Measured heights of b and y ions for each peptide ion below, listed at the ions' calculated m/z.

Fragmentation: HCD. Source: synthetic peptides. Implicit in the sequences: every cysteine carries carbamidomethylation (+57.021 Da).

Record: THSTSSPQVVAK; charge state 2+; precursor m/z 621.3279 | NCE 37
147.113, 15 y1
218.150, 26 y2
239.114, 100 b2
317.218, 16 y3
326.146, 13 b3
349.659, 1 b7²⁺
413.688, 5 b8²⁺
416.287, 10 y4
427.194, 3 b4
463.222, 4 b9²⁺
514.226, 3 b5
570.804, 8 y11²⁺
601.258, 16 b6
641.398, 19 y6
698.310, 1 b7
728.430, 6 y7
815.462, 8 y8
826.369, 24 b8
916.510, 12 y9
925.437, 11 b9
1003.542, 37 y10
1024.506, 2 b10

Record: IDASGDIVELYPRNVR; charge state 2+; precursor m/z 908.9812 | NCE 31
175.119, 15 y1
229.118, 3 b2
387.187, 2 b4
388.230, 2 y3
559.236, 7 b6
573.325, 2 y9²⁺
629.867, 50 y10²⁺
641.384, 3 y5
672.320, 6 b7
771.388, 2 b8
794.926, 100 y14²⁺
804.448, 2 y6
852.439, 3 y15²⁺
917.532, 6 y7
1145.643, 2 y9

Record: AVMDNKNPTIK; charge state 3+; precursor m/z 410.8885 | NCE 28
147.113, 28 y1
171.113, 29 b2
229.652, 5 y4²⁺
260.197, 13 y2
350.721, 3 y6²⁺
361.245, 5 y3
387.184, 2 b7²⁺
407.743, 32 y7²⁺
458.297, 36 y4
465.256, 30 y8²⁺
530.776, 100 y9²⁺
572.340, 22 y5
580.311, 16 y10²⁺
700.435, 10 y6
773.361, 2 b7
814.478, 13 y7
929.505, 20 y8
1060.546, 1 y9

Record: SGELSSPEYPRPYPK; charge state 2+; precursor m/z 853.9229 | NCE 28
145.061, 8 b2
147.113, 2 y1
244.166, 14 y2
274.103, 50 b3
387.187, 15 b4
474.219, 7 b5
504.282, 4 y4
561.251, 6 b6
573.801, 18 y9²⁺
617.317, 13 y10²⁺
660.383, 2 y5
660.833, 11 y11²⁺
717.375, 11 y12²⁺
757.436, 30 y6
781.896, 4 y13²⁺
810.407, 3 y14²⁺
920.499, 20 y7
950.410, 2 b9
1049.542, 6 y8
1146.594, 100 y9
1203.564, 5 b11
1233.626, 39 y10
1320.658, 47 y11
1433.742, 5 y12
1463.680, 7 b13

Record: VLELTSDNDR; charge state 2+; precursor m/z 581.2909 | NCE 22
175.119, 4 y1
213.160, 71 b2
290.146, 2 y2
342.202, 51 b3
354.151, 5 y6²⁺
404.189, 6 y3
410.693, 2 y7²⁺
455.286, 20 b4
475.215, 18 y8²⁺
519.216, 13 y4
531.757, 15 y9²⁺
556.334, 11 b5
606.248, 52 y5
643.366, 1 b6
707.295, 83 y6
758.393, 1 b7
820.380, 57 y7
949.422, 100 y8
1062.506, 6 y9

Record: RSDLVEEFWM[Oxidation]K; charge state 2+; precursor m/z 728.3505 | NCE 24
147.113, 49 y1
244.140, 6 b2
294.148, 86 y2
359.167, 59 b3
472.251, 12 b4
480.228, 49 y3
488.740, 6 b8²⁺
571.320, 31 b5
581.780, 16 b9²⁺
627.296, 53 y4
655.298, 33 b10²⁺
700.362, 59 b6
756.339, 39 y5
829.405, 88 b7
885.381, 20 y6
976.473, 100 b8
984.450, 6 y7
1097.534, 35 y8
1162.553, 94 b9
1309.588, 51 b10

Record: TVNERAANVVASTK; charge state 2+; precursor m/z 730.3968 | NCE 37
147.113, 50 y1
201.123, 17 b2
248.160, 53 y2
315.166, 5 b3
335.193, 63 y3
406.230, 50 y4
428.717, 27 b8²⁺
478.251, 32 b9²⁺
505.298, 17 y5
508.796, 7 y10²⁺
527.786, 7 b10²⁺
600.310, 8 b5
604.366, 2 y6
630.339, 3 y12²⁺
671.347, 5 b6
718.409, 3 y7
742.384, 12 b7
789.446, 3 y8
856.427, 82 b8
860.484, 5 y9
955.496, 100 b9
1054.564, 57 b10
1125.601, 50 b11
1212.633, 22 b12
1259.670, 7 y12
1313.681, 10 b13

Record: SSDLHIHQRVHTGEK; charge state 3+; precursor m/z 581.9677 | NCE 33
147.113, 34 y1
167.092, 3 y3²⁺
175.071, 21 b2
276.155, 6 y2
290.098, 59 b3
333.177, 13 y3
403.182, 5 b4
413.730, 4 y7²⁺
434.225, 23 y4
477.759, 15 y8²⁺
537.776, 22 b9²⁺
540.241, 29 b5
546.289, 75 y9²⁺
571.283, 10 y5
587.310, 6 b10²⁺
602.831, 72 y10²⁺
653.325, 21 b6
655.839, 12 b11²⁺
670.352, 5 y6
671.360, 100 y11²⁺
706.363, 3 b12²⁺
727.902, 30 y12²⁺
734.874, 9 b13²⁺
785.416, 57 y13²⁺
790.384, 11 b7
799.395, 36 b14²⁺
826.453, 5 y7
828.932, 16 y14²⁺
918.443, 5 b8
954.512, 9 y8
1074.544, 7 b9
1091.570, 19 y9
1204.655, 6 y10

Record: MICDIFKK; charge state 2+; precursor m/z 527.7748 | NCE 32
147.113, 12 y1
245.132, 23 b2
275.208, 16 y2
405.162, 4 b3
405.713, 16 y6²⁺
422.276, 16 y3
462.255, 20 y7²⁺
520.189, 9 b4
535.360, 14 y4
633.273, 2 b5
650.387, 16 y5
810.418, 100 y6
923.502, 20 y7